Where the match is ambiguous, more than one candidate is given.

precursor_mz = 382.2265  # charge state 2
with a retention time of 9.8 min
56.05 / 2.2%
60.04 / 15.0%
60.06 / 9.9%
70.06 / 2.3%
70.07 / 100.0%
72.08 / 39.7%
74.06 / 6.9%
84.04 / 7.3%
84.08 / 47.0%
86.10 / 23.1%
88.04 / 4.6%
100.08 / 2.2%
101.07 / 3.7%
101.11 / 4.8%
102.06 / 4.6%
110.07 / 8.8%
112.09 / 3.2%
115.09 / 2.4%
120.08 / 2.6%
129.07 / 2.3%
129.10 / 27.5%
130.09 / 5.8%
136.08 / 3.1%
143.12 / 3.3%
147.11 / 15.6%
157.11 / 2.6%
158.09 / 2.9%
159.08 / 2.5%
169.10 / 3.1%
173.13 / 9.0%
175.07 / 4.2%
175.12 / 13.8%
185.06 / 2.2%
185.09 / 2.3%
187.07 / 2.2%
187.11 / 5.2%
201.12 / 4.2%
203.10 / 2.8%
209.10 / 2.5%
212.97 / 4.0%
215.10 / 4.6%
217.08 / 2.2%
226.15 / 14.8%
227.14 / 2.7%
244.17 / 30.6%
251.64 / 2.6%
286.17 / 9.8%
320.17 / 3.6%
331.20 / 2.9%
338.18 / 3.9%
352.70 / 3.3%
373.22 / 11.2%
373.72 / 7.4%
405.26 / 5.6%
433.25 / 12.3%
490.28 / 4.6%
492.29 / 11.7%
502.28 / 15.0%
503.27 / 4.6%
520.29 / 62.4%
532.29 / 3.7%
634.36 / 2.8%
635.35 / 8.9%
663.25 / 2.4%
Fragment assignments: 147.11 is y1; 244.17 is y2; 635.35 is y6; 226.15 is b2; 520.29 is b5; 129.10 is y1-H2O; 130.09 is y1-NH3; 227.14 is y2-NH3; 502.28 is b5-H2O; 251.64 is b5-H2O²⁺; 101.11 is a1; 492.29 is a5; 373.22 is parent-H2O²⁺; 373.72 is parent-NH3²⁺; 70.07 is imm P; 84.04 is imm Q-NH3; 84.08 is imm K-NH3; 101.07 is imm Q
Candidate peptides: {"KPS[-18.0106]QPPK": 0.30, "other": 0.70}

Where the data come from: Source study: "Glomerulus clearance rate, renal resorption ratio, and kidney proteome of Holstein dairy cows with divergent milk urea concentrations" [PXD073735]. Sample organism: Bos taurus. Sample details: strain: German Holstein; material: kidney cortex and medulla; medium: total mixed ration, 15% crude protein. Digest: trypsin. Source instrument: Q Exactive HF.